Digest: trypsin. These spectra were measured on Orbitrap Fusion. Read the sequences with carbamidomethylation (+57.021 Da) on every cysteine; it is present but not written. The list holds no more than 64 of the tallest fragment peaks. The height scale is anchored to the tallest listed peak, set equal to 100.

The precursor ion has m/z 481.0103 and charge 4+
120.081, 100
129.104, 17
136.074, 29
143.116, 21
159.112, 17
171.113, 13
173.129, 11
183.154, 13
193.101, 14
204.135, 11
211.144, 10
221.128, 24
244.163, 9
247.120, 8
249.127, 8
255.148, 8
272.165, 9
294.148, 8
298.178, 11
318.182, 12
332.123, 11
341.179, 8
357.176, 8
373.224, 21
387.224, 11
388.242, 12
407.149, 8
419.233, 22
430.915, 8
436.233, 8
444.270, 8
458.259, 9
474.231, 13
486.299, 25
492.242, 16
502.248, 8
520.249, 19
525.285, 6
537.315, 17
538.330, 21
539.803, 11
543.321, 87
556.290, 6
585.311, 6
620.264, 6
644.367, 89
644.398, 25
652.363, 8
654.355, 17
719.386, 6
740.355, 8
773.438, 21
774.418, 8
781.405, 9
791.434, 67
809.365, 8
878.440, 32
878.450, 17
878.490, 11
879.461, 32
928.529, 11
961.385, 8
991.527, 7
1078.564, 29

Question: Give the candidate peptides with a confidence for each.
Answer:
* EYGGIIPISLPEDHRPK | very high, 99%

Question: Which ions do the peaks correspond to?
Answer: y2 (244.163), y4 (537.315), y5 (652.363), y6 (781.405), y7 (878.450), y8 (991.527), y9 (1078.564), b4 (407.149), b5 (520.249), y1-H2O (129.104), b3-H2O (332.123), b16-NH3(2+) (879.461), a5 (492.242), immonium Y (136.074)

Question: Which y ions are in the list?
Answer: y2, y4, y5, y6, y7, y8 and y9.